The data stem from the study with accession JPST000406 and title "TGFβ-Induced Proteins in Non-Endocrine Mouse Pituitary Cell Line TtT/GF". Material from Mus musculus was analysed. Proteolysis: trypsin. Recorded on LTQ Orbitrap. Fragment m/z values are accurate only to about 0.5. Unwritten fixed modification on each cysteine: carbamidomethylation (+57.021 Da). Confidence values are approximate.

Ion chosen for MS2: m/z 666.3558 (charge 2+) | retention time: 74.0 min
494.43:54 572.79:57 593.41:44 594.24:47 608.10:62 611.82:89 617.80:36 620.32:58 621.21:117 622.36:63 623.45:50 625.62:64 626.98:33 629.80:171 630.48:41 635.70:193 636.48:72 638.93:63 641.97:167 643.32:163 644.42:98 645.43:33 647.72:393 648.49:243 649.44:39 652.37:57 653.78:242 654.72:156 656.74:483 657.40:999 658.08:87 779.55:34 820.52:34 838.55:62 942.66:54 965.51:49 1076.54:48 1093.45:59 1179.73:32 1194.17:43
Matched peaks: p-H2O^2+ 657.40 | b7 838.55 | y4 494.43 | y8 965.51 | b5-NH3 593.41 | y7 779.55 | b7-H2O 820.52 | b10 1179.73
Call: HTQWGLDLLDK(+6) [more likely than not, 75%] / none of these [less likely, 25%]